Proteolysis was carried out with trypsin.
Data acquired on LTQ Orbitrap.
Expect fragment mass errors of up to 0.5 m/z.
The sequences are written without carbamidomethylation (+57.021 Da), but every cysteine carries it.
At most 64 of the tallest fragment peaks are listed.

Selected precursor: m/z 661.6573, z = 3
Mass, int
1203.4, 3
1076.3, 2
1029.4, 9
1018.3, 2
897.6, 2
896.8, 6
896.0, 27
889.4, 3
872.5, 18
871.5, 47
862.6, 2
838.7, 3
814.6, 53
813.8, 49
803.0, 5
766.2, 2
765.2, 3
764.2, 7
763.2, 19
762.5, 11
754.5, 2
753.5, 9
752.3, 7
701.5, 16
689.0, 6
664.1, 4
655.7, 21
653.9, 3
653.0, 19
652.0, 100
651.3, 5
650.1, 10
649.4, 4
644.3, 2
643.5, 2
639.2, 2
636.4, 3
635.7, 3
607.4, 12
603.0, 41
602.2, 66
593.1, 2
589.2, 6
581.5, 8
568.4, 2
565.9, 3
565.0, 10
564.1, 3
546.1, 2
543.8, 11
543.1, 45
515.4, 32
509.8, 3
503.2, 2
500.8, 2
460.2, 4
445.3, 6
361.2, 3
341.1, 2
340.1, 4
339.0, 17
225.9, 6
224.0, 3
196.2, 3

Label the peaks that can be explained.
y3 +ADR	361.2
y4 +V	460.2
y5 +E	589.2
y6 +Y	752.3
y7 +H	889.4
y7 2+	445.3
y8 2+ +E	509.8
y10 2+ +GQ	602.2
y11 2+ +V	652.0
y12 2+ +V	701.5
y14 2+ +PQ	813.8
y14 3+	543.1
y15 2+ +D	871.5
y15 3+	581.5
b3-H2O	339.0
b11-H2O 2+	607.4
b13-H2O 2+	753.5
b16-H2O 2+	896.0
b13 2+ or b7-H2O	762.5
prec-H2O 3+	655.7

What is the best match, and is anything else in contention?
QLDPQVVGQEHYEVADR
Posterior probability: 99%
Not ruled out: nothing close

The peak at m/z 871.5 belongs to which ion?
What appears at m/z 871.5 is y15 2+, namely the last 15 residues (DPQVVGQEHYEVADR), charge 2+.

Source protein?
ATP synthase subunit beta (atpD, A0AAW4QE12, Ralstonia pickettii), residues 352 to 368.

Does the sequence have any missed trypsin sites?
None were missed.